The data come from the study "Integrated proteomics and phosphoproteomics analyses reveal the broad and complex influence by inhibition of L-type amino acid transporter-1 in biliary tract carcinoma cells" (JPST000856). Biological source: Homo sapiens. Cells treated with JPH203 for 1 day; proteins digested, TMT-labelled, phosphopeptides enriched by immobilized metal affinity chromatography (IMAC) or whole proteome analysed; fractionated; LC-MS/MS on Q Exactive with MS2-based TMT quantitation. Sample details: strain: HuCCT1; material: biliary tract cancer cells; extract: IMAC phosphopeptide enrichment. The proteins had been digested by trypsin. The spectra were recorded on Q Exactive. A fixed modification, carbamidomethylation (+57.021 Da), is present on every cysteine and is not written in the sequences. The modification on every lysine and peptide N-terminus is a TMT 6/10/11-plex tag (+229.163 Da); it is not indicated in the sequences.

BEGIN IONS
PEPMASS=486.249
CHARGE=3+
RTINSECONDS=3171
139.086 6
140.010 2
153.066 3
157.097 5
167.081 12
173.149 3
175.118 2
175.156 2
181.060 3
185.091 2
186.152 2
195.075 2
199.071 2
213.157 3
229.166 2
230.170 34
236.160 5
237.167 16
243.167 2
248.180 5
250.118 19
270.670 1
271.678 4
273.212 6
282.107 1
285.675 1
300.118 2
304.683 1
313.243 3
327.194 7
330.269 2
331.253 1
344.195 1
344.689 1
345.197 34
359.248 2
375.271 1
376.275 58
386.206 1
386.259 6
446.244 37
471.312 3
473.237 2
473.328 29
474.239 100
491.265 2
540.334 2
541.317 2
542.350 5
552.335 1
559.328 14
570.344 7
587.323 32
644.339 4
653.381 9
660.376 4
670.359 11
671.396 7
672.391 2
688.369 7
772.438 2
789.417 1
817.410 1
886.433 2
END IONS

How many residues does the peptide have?
A total of 8 residues.

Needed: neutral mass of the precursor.
1455.725 Da = 3 × (m/z − 1.00728).

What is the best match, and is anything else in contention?
DELTES(ph)PK - 0.99

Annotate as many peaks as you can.
474.239 b2, 376.275 y1, 446.244 a2, 345.197 b1, 230.170 intact tag, 587.323 b3, 473.328 y2, 237.167 y2++, 559.328 a3, 670.359 b4-H2O, 671.396 y4-H3PO4, 688.369 b4, 542.350 y3-H3PO4, 271.678 y3-H3PO4++, 660.376 a4, 886.433 b6-H3PO4, 772.438 y5-H3PO4, 359.248 y1-NH3, 817.410 b5, 789.417 a5

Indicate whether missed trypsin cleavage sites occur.
None present.

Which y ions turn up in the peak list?
y1 and y2.

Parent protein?
SERPINE1 mRNA-binding protein 1 (SERBP1, Q8NC51), residues 229 to 236.